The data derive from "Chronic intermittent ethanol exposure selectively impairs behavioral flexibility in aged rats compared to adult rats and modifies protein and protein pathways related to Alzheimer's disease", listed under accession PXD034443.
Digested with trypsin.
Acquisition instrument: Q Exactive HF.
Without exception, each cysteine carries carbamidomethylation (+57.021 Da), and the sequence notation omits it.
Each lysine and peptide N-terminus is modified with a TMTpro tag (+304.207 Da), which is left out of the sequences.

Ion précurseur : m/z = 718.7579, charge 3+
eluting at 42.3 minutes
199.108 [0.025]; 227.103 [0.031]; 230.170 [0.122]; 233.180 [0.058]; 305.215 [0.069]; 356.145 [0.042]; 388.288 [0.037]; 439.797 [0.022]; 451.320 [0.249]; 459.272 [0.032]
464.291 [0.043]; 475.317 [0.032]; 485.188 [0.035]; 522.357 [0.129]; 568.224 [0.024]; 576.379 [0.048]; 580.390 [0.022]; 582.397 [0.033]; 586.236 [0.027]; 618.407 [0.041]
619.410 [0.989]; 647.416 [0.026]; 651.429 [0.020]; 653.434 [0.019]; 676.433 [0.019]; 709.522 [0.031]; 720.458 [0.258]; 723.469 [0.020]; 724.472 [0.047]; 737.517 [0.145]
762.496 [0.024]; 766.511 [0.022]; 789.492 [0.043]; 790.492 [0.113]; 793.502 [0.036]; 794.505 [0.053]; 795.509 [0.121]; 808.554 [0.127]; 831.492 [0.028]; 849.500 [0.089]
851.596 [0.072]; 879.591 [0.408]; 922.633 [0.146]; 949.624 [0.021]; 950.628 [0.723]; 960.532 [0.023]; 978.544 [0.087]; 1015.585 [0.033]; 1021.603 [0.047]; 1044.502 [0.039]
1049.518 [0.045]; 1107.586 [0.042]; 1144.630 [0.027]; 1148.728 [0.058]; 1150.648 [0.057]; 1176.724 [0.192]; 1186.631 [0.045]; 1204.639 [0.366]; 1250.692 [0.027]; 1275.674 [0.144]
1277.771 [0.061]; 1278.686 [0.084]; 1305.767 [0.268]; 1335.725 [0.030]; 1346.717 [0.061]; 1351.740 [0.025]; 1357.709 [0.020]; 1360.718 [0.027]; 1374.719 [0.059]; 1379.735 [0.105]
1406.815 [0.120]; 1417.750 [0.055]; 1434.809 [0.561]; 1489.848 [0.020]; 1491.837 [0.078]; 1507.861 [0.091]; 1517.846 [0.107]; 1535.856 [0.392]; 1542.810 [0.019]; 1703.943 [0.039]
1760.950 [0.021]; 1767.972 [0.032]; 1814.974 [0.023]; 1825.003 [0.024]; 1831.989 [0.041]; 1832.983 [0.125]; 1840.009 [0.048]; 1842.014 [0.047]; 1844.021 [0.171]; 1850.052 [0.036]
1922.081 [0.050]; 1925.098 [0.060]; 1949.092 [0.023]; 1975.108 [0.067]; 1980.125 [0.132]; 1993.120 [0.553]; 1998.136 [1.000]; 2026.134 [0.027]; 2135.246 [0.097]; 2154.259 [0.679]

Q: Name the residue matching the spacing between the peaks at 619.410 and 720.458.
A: The gap equals 101.048 and corresponds to threonine (T), which has a residue mass of 101.048.

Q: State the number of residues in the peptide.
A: 12 amino acid residues.

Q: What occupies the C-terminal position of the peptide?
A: Lysine, K.

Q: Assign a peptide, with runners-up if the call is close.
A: KAAAPEEETPAK, probability 99%

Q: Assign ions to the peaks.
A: 619.41 is y3+, 950.63 is b4+, 2154.26 is precursor+, 1434.81 is b8+, 879.59 is b3+, 1535.86 is b9+, 1204.64 is y8+, 1305.77 is b7+, 720.46 is y4+, 451.32 is y1+, 1176.72 is b6+, 922.63 is a4+, 737.52 is b1+, 1275.67 is y9+, 522.36 is y2+, 808.55 is b2+, 1406.82 is a8+, 1517.85 is b9-H2O+, 1507.86 is a9+, 849.50 is y5+, 978.54 is y6+, 851.60 is a3+, 305.22 is intact tag, 1346.72 is y10+, 1277.77 is a7+, 1148.73 is a6+, 1417.75 is y11+, 1186.63 is y8-H2O+, 356.15 is int PEE, 1107.59 is y7+, 1703.94 is b11+, 485.19 is int PEEE, 227.10 is int PE, 709.52 is a1+, 831.49 is y5-H2O+, 586.24 is int PEEET, 199.11 is int TP, 960.53 is y6-H2O+

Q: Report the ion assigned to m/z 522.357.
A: The ion observed at m/z 522.357 is y2+. It represents the last 2 residues (AK), charge 1+.